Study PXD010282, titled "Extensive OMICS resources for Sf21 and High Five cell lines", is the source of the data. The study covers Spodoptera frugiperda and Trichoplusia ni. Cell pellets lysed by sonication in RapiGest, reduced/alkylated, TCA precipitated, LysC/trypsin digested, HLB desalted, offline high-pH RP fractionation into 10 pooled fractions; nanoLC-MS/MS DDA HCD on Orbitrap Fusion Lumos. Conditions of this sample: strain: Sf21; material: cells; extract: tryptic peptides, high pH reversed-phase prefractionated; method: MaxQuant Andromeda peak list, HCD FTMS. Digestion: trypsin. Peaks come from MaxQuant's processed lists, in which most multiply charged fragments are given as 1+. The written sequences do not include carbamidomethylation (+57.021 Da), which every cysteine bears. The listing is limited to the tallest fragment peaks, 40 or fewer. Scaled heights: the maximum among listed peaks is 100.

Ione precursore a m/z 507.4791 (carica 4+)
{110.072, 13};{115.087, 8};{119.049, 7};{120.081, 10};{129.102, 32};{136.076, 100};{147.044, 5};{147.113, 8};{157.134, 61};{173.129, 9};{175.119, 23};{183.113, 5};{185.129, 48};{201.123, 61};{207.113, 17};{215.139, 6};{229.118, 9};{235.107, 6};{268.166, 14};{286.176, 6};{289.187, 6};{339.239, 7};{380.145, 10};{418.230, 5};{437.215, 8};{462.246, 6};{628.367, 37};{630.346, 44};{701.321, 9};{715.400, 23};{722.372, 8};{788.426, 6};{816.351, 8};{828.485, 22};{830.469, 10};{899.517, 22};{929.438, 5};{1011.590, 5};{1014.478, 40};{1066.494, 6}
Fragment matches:
y1: 175.12
y3: 437.22
y5: 701.32
y6: 816.35
y7: 929.44
y8: 1066.49
b2: 235.11
a2: 207.11
int DTY: 380.15
Imm-H: 110.07
Imm-F: 120.08
Imm-Y: 136.08
Leading candidate: YAALEM[Oxidation]HEHLDTYFDR (prob. 90%)
Modifications: oxidation on M6
Molecular formula: C90H127N23O29S
Theoretical neutral mass: 2025.8891 Da
Precursor mass error: -0.9 ppm
Matched intensity: 29%
Cleavages seen: 7 of 15
Neutral mass: 2025.887 Da
Order taken from the database: Y1-A2, A3-E8, T12-Y13, F14-D15